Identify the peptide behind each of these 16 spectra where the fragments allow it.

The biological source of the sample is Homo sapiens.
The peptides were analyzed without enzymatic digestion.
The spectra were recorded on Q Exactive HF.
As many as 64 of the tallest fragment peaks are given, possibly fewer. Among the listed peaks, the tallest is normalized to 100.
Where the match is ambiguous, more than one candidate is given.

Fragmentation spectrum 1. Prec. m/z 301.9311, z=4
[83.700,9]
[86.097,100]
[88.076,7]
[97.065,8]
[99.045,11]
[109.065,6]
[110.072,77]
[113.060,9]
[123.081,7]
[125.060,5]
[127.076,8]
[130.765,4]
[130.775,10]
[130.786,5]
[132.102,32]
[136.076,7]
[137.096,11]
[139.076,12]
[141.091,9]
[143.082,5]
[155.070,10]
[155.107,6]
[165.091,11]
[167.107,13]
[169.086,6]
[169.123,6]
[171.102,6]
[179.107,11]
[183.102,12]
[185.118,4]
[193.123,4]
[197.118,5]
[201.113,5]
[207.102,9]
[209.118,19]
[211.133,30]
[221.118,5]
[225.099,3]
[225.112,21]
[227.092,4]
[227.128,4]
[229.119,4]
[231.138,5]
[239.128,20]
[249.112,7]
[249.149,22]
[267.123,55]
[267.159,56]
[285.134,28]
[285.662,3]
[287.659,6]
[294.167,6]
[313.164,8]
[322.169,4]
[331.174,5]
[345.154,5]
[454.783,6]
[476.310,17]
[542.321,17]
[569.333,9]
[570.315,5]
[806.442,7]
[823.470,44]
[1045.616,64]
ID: HRYLPRLHL
Assignment confidence: 0.90
Alternatives: n/a
Molecular formula: C56H89N19O11
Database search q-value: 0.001
Neutral mass: 1203.695 Da
Residues the ladder does not order: H1-R2, P5-R6, L7-H8
Assigned peaks: imm L/I (86.097), imm H (110.072), y1 (132.102), imm Y (136.076), b2-NH3²⁺ (139.076), b3²⁺ (229.119), b4²⁺ (285.662), b2 (294.167), a4 (542.321), b4 (570.315), b6-NH3 (806.442), b6 (823.470)

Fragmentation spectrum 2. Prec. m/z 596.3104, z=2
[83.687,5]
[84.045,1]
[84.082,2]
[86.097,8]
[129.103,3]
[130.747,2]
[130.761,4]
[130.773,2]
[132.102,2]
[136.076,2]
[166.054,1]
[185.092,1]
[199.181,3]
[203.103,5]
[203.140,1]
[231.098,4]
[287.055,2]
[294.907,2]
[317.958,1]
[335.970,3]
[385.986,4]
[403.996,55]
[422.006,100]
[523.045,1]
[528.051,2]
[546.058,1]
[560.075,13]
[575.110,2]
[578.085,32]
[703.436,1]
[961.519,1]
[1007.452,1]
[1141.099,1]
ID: TEEEASKLTAL
Assignment confidence: 0.90
Alternatives: n/a
Molecular formula: C50H86N12O21
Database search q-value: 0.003
Neutral mass: 1190.606 Da
Residues the ladder does not order: T1-E2, A5-T9
Assigned peaks: imm E-H2O (84.045), imm K-NH3 (84.082), imm L/I (86.097), y1 (132.102), a2 (203.103), y2 (203.140), b2 (231.098), y7 (703.436), y9 (961.519)

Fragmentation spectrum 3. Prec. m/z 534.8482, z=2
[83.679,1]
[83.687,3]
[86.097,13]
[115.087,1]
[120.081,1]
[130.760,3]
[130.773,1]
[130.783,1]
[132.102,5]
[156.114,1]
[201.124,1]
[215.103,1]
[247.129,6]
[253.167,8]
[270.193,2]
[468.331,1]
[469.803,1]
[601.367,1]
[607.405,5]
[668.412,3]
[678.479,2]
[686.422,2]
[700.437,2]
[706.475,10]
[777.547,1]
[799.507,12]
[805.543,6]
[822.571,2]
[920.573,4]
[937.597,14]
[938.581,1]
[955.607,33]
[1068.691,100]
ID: LRVVRVVDL
Assignment confidence: 0.99
Alternatives: n/a
Molecular formula: C48H89N15O12
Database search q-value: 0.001
Neutral mass: 1067.682 Da
Residues the ladder does not order: R5-V7
Assigned peaks: imm L/I (86.097), y1 (132.102), int VD (215.103), y2 (247.129), b2-NH3 (253.167), b2 (270.193), b4 (468.331), y5 (601.367), b5-NH3 (607.405), y6 (700.437), b6-NH3 (706.475), y7 (799.507), b7-NH3 (805.543), b7 (822.571), b8-NH3 (920.573), b8 (937.597), y8-NH3 (938.581), y8 (955.607), precursor (1068.691)

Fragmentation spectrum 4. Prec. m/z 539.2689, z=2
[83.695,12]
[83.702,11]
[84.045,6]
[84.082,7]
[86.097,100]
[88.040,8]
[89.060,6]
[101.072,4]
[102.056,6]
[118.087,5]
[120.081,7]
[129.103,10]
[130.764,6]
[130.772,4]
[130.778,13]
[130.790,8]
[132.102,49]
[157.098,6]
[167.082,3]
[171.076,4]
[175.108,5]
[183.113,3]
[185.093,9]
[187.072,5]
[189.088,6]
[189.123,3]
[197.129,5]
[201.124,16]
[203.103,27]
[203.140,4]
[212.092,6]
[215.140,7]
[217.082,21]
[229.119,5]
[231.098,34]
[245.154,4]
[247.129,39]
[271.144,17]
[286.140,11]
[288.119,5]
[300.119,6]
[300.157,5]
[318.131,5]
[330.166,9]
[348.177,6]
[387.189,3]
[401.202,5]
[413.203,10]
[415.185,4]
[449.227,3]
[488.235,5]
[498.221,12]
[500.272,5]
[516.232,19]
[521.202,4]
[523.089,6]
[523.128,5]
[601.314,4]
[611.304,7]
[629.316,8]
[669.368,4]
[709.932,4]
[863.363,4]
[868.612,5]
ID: TEVGEITTDL
Assignment confidence: 0.99
Alternatives: n/a
Molecular formula: C45H76N10O20
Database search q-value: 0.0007
Neutral mass: 1076.523 Da
Residues the ladder does not order: T1-E2
Assigned peaks: imm E-H2O (84.045), imm L/I (86.097), imm D (88.040), imm E (102.056), int VG-CO (129.103), y1 (132.102), int VG (157.098), int GE (187.072), int TD-CO (189.088), int IT-H2O (197.129), a2 (203.103), int IT (215.140), int TD (217.082), y2-H2O (229.119), b2 (231.098), y2 (247.129), int EVG (286.140), int TTD-H2O (300.119), int GEI (300.157), int TTD (318.131), b3 (330.166), y3 (348.177), b4 (387.189), int GEIT (401.202), int EVGE (415.185), y4 (449.227), a5 (488.235), b5-H2O (498.221), b5 (516.232), b6-H2O (611.304), b6 (629.316)

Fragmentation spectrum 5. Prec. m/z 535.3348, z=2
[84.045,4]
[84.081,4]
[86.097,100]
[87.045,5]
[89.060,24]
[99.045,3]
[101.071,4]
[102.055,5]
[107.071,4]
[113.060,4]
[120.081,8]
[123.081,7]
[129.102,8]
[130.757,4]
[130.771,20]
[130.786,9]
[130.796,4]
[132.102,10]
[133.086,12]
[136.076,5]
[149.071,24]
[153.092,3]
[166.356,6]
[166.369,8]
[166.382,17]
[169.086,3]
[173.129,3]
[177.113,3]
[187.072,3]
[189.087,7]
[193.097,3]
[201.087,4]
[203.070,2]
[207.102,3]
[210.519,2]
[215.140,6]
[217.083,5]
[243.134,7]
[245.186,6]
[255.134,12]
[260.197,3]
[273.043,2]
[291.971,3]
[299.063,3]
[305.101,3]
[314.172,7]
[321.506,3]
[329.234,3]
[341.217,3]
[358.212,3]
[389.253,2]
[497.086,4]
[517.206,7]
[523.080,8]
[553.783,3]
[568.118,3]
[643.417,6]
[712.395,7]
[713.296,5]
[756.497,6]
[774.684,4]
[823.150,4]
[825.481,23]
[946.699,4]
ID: IEALRELLL
Assignment confidence: 0.99
Alternatives: n/a
Molecular formula: C49H88N12O14
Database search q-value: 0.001
Neutral mass: 1068.655 Da
Residues the ladder does not order: I1-E2, R5-E6
Assigned peaks: imm E-H2O (84.045), imm L/I (86.097), imm E (102.055), y1 (132.102), a2 (215.140), b2 (243.134), y2 (245.186), b3 (314.172), y5 (643.417), b6 (712.395), y6 (756.497), b7 (825.481)

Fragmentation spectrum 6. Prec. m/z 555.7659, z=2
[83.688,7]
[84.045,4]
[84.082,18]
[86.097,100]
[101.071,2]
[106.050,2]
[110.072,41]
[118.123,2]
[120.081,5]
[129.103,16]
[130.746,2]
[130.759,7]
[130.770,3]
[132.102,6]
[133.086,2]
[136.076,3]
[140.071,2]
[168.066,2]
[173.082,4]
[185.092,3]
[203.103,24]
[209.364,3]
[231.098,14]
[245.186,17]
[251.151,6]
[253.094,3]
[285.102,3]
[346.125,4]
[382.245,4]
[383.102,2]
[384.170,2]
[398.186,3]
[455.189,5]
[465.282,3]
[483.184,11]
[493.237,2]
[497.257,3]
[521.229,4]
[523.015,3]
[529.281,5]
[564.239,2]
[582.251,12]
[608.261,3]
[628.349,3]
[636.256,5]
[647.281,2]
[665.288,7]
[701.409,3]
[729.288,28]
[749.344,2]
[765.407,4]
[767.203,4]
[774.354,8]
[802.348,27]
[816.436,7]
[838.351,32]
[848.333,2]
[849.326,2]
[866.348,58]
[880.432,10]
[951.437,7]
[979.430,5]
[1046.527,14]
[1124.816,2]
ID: TEDHVM[Oxidation]HLL
Assignment confidence: 0.99
Alternatives: n/a
Molecular formula: C47H75N13O16S
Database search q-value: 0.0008
Neutral mass: 1109.517 Da
Residues the ladder does not order: T1-E2
Assigned peaks: imm E-H2O (84.045), imm L/I (86.097), imm H (110.072), y1 (132.102), a2 (203.103), b2 (231.098), y2 (245.186), int HL (251.151), int DH (253.094), int M[Oxidation]H (285.102), b3 (346.125), y3 (382.245), int HVM[Oxidation] (384.170), int M[Oxidation]HL (398.186), a4 (455.189), y4-CH4SO (465.282), b4 (483.184), int VM[Oxidation]HL (497.257), int HVM[Oxidation]H (521.229), y4 (529.281), b5-H2O (564.239), b5 (582.251), y5 (628.349), b6-CH4SO (665.288), y6-CH4SO (701.409), b6 (729.288), y6 (765.407), b7-CH4SO (802.348), y7-CH4SO (816.436), a7 (838.351), b7-H2O (848.333), b7 (866.348), y7 (880.432), a8 (951.437), b8 (979.430)

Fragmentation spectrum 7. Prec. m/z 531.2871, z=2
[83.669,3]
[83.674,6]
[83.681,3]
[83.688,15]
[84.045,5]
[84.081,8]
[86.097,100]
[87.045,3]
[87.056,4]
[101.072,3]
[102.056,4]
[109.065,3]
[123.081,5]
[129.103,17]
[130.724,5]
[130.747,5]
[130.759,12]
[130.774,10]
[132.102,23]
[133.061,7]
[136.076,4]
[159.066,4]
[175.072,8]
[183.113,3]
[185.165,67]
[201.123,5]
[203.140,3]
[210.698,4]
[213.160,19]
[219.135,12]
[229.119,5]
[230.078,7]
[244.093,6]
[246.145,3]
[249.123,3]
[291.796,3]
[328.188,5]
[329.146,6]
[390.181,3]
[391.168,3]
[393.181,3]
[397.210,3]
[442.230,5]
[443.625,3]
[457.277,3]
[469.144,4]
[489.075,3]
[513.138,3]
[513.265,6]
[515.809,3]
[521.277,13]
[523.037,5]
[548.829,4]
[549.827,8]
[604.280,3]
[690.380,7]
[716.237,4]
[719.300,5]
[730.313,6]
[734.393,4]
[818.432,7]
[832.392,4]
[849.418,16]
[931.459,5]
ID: VLDNVKM[Oxidation]NL
Assignment confidence: 0.99
Alternatives: n/a
Molecular formula: C45H80N12O15S
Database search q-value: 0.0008
Neutral mass: 1060.560 Da
Residues the ladder does not order: V1-L2
Assigned peaks: imm K-NH3 (84.081), imm L/I (86.097), imm N (87.056), y1 (132.102), a2 (185.165), b2 (213.160), y2-NH3 (229.119), int DN (230.078), y2 (246.145), b3 (328.188), int DNV (329.146), int KM[Oxidation]N (390.181), y3 (393.181), b4 (442.230), y4-CH4SO (457.277), y4 (521.277), y6 (734.393), y7-NH3 (832.392), y7 (849.418)

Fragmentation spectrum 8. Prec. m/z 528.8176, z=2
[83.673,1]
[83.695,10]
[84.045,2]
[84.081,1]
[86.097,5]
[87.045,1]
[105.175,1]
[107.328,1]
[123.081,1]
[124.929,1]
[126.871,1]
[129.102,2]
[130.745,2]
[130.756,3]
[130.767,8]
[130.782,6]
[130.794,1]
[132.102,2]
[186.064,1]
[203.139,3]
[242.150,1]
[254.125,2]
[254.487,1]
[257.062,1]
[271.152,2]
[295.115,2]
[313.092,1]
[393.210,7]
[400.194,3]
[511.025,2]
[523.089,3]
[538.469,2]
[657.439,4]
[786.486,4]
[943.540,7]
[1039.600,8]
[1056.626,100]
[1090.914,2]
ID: NREKRGLAL
Assignment confidence: 0.85
Alternatives: n/a
Molecular formula: C44H81N17O13
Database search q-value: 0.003
Neutral mass: 1055.621 Da
Residues the ladder does not order: N1-R2, K4-L7
Assigned peaks: imm E-H2O (84.045), imm K-NH3 (84.081), imm L/I (86.097), y1 (132.102), y2 (203.139), b2-NH3 (254.125), b2 (271.152), b3 (400.194), y6 (657.439), y7 (786.486), precursor (1056.626)

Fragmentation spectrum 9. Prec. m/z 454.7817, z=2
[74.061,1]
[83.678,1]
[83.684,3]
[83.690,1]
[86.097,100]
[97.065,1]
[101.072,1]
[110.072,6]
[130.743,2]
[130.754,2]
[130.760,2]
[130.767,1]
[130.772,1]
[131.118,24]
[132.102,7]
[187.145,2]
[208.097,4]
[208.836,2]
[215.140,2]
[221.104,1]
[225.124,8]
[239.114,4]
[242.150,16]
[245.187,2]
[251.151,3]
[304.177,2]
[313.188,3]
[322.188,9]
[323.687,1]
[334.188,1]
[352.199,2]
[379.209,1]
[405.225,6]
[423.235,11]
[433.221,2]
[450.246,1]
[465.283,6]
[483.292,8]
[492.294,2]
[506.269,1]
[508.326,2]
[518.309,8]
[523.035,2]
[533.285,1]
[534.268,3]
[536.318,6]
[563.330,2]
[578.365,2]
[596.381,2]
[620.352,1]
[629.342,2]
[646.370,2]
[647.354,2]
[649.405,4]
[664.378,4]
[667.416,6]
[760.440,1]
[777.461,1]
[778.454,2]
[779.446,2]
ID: LQALHTLL
Assignment confidence: 0.98
Alternatives: n/a
Molecular formula: C42H73N11O11
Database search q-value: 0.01
Neutral mass: 907.549 Da
Residues the ladder does not order: L1-Q2
Assigned peaks: imm T (74.061), imm L/I (86.097), imm Q (101.072), imm H (110.072), y1 (132.102), int TL-CO (187.145), int TL (215.140), int HT-H2O (221.104), b2-NH3 (225.124), int HT (239.114), b2 (242.150), y2 (245.187), int LH (251.151), b3 (313.188), int ALH (322.188), b6-H2O²⁺ (323.687), int LHT-H2O (334.188), int LHT (352.199), int ALHT (423.235), int QALH (450.246), y4-H2O (465.283), y4 (483.292), b5 (563.330), y5-H2O (578.365), y5 (596.381), b6-H2O (646.370), b6-NH3 (647.354), y6-H2O (649.405), b6 (664.378), y6 (667.416), b7-NH3 (760.440), b7 (777.461), y7-NH3 (778.454)

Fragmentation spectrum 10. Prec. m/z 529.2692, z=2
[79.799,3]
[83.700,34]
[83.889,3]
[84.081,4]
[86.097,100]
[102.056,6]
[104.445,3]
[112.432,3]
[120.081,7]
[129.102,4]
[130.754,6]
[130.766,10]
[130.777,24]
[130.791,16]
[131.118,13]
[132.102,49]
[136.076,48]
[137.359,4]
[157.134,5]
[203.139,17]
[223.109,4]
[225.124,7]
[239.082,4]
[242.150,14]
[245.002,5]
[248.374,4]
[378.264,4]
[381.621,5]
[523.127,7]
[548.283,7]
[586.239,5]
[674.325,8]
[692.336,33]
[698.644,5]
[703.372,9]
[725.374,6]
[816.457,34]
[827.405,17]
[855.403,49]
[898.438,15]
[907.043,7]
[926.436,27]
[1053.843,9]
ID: VRYEGSYAL
Assignment confidence: 0.80
Alternatives: n/a
Neutral mass: 1056.524 Da
Assigned peaks: imm L/I (86.097), imm E (102.056), y1 (132.102), imm Y (136.076), y2 (203.139), b4 (548.283), b6-H2O (674.325), b6 (692.336), a7 (827.405), b7 (855.403), a8 (898.438), b8 (926.436)

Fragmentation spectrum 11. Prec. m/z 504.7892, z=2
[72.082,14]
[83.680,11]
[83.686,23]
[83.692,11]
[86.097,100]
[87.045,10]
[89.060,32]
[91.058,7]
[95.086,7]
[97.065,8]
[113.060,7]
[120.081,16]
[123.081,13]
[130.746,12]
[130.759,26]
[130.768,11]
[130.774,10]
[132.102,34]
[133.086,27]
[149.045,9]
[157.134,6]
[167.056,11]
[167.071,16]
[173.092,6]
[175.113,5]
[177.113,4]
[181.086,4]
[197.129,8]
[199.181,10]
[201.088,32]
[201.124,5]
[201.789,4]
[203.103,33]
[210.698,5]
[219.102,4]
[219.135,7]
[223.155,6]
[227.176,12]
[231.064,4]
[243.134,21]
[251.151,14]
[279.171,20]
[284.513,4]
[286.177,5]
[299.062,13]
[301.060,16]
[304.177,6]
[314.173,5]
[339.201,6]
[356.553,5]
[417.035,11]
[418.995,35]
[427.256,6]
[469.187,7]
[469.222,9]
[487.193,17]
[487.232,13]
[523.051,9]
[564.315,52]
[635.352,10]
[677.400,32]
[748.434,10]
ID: HLAELIAEL
Assignment confidence: 0.85
Alternatives: n/a
Molecular formula: C46H77N11O14
Neutral mass: 1007.564 Da
Residues the ladder does not order: H1-L2, A3-L5
Assigned peaks: imm L/I (86.097), y1 (132.102), a2 (223.155), y2-H2O (243.134), b2 (251.151), b3-H2O (304.177), y3-H2O (314.173), b6²⁺ (339.201), y4-H2O (427.256), b5 (564.315), b6 (677.400), b7 (748.434)

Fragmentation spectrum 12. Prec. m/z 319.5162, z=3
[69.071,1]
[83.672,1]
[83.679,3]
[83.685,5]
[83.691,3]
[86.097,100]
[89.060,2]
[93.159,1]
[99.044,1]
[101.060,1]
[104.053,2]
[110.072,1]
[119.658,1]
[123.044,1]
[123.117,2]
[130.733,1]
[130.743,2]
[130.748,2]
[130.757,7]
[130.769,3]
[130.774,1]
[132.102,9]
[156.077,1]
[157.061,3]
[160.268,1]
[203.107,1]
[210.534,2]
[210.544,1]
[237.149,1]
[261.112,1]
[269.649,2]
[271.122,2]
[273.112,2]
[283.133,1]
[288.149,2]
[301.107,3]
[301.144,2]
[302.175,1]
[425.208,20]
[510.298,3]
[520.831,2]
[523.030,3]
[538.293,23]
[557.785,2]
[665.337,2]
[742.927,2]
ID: MRHLISSL
Assignment confidence: 0.75
Alternatives: n/a
Neutral mass: 955.527 Da
Assigned peaks: imm L/I (86.097), imm M (104.053), imm H (110.072), y1 (132.102), b4²⁺ (269.649), b2-NH3 (271.122), b2 (288.149), b3 (425.208), a4 (510.298), b4 (538.293)

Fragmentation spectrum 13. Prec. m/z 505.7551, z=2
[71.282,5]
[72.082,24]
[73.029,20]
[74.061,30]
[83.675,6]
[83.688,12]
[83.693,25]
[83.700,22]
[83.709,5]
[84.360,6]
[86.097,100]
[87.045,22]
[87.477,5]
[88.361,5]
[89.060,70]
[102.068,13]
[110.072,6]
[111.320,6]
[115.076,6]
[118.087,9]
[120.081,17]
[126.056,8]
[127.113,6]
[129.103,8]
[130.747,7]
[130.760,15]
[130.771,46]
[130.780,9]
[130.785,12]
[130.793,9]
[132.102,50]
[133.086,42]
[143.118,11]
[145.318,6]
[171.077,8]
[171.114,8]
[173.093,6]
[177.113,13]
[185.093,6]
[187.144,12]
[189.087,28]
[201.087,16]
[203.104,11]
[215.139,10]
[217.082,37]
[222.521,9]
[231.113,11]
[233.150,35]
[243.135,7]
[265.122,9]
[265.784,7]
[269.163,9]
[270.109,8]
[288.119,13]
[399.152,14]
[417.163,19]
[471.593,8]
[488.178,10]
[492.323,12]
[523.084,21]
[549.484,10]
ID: SEAEIFTTL
Assignment confidence: 0.90
Alternatives: n/a
Molecular formula: C45H71N9O17
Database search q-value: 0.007
Neutral mass: 1009.496 Da
Residues the ladder does not order: S1-E2, I5-T7
Assigned peaks: imm T (74.061), imm L/I (86.097), imm F (120.081), y1 (132.102), a2 (189.087), y2-H2O (215.139), b2 (217.082), y2 (233.150), b3-H2O (270.109), b3 (288.119), b4-H2O (399.152), b4 (417.163)

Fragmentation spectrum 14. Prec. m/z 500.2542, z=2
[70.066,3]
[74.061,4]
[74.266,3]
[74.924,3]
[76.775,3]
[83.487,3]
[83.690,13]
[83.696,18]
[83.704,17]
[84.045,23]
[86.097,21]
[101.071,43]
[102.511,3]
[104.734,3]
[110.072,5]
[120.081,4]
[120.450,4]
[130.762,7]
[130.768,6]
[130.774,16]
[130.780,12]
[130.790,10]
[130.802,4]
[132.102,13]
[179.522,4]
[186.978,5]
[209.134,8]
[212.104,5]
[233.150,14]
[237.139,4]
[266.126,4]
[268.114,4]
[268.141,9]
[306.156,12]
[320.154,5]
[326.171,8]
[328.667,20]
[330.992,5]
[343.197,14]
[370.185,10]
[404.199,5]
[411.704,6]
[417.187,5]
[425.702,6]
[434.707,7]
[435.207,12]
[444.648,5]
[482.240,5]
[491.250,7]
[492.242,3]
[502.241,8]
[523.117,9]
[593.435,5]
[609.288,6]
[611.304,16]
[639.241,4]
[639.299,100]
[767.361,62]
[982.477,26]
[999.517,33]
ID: [Gln->pyro-Glu]-QRFSHQTL
Assignment confidence: 0.85
Alternatives: n/a
Molecular formula: C44H66N14O13
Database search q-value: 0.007
Neutral mass: 998.494 Da
Residues the ladder does not order: Q1-R2, F3-S4
Assigned peaks: imm T (74.061), a1 (84.045), imm L/I (86.097), imm Q (101.071), imm H (110.072), imm F (120.081), y1 (132.102), y2 (233.150), int HQ (266.126), b2 (268.141), b5²⁺ (320.154), y3-H2O (343.197), b7-H2O²⁺ (425.702), b7²⁺ (434.707), precursor-H2O²⁺ (491.250), b4 (502.241), a5 (611.304), b5 (639.299), b6 (767.361)

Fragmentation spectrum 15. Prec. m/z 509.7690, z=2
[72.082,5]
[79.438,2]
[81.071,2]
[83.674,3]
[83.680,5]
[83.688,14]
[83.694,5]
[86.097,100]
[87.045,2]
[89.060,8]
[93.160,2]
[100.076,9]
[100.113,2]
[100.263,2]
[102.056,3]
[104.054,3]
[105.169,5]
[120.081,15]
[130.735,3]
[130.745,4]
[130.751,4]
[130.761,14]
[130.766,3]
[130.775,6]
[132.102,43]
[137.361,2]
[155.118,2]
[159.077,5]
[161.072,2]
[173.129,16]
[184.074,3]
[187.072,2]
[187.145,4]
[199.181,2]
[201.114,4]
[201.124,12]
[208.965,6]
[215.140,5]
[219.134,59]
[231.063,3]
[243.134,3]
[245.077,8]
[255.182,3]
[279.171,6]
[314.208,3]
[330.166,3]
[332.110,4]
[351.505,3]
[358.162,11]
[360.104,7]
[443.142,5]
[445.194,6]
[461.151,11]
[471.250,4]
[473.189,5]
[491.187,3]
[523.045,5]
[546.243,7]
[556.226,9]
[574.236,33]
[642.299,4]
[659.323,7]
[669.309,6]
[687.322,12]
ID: ITDDEIISL
Assignment confidence: 0.98
Alternatives: n/a
Molecular formula: C44H75N9O18
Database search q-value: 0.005
Neutral mass: 1017.523 Da
Residues the ladder does not order: I1-T2
Assigned peaks: imm L/I (86.097), imm E (102.056), y1 (132.102), a2 (187.145), y2-H2O (201.124), b2 (215.140), y2 (219.134), int DD (231.063), int EI (243.134), int DE (245.077), y3-H2O (314.208), b3 (330.166), int TDD (332.110), int DEI (358.162), int DDE (360.104), b4 (445.194), int TDDE (461.151), int DDEI (473.189), a5 (546.243), b5-H2O (556.226), b5 (574.236), a6 (659.323), b6-H2O (669.309), b6 (687.322)

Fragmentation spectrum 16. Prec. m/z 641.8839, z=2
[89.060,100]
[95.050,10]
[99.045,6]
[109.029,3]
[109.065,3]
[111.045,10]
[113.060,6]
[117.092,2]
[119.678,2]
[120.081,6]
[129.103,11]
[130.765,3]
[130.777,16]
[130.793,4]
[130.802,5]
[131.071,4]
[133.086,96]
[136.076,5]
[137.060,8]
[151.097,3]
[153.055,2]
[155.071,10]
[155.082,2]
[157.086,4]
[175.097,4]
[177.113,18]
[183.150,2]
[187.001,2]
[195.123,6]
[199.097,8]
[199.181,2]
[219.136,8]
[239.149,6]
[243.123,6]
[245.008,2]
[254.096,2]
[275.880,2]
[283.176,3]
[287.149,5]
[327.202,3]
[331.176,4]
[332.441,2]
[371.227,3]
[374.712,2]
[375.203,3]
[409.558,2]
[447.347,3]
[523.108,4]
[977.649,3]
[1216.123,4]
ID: no confident match
Neutral mass: 1281.753 Da